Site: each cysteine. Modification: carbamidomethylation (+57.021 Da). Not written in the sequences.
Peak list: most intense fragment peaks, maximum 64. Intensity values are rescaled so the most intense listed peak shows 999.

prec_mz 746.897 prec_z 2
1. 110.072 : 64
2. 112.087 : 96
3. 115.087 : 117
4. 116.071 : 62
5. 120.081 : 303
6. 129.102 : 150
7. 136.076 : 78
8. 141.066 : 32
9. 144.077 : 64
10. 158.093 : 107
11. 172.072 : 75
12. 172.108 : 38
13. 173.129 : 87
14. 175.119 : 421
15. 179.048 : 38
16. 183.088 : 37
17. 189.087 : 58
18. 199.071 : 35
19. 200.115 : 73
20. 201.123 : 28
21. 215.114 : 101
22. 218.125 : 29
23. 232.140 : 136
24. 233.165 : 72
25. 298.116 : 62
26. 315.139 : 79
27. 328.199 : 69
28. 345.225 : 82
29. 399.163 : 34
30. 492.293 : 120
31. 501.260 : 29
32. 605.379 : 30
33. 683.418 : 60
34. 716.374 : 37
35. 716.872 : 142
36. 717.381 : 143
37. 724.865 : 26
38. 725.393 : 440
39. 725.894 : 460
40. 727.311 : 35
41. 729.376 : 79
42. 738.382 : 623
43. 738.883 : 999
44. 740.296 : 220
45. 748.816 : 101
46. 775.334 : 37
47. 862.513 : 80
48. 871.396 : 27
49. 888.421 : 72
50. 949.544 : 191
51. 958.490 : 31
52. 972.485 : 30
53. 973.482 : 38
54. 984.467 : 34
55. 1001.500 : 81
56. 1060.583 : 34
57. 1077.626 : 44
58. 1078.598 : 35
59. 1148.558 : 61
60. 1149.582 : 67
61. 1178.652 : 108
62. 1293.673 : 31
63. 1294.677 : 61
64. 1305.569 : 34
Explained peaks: y_1+ +R = 175.119, y_2+ +G = 232.140, y_3+ +I = 345.225, y_4+ +F = 492.293, y_5+ +L = 605.379, y_8+ +GSL = 862.513, y_9+ +S = 949.544, y_11+ +TQ = 1178.652, y_12+ +D = 1293.673, b_1+ +[Carbamyl]-R = 200.115, b_2+ +D = 315.139, b_7+ = 775.334, b_8+ +L = 888.421, b_9+ +L = 1001.500, b_9++ = 501.260, b_10+ +F = 1148.558, y_1-NH3+ = 158.093, y_2-NH3+ = 215.114, y_3-NH3+ = 328.199, y_10-NH3+ = 1060.583, b_2-NH3+ = 298.116, b_3-NH3+ = 399.163, b_8-NH3+ = 871.396, b_9-NH3+ = 984.467, precursor-NH3++ = 738.382, internal SL-CO = 173.129, internal SL = 201.123, imm. R-NH3 = 112.087, imm. F = 120.081, precursor-NH3++ 13C = 738.883
Leading candidate: [Carbamyl]-RDTQSGSLLFIGR, 0.99
Modifications: carbamylation on the N-terminus
Molecular formula: C63H105N21O21
Share of listed intensity explained: 58%
Bond coverage: 10 of 12
Measured neutral mass: 1491.779 Da
Order not fixed by the main ion series: T3-Q4, G6-S7

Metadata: The sample material stems from Homo sapiens. Sample conditions: material: lung tissue; clinical group: lung squamous cell carcinoma tumor; method: label-free LC-MS/MS, Q Exactive, basic reversed-phase fractionation; fraction: bRPLC fraction 01. Spectra were acquired by HCD fragmentation.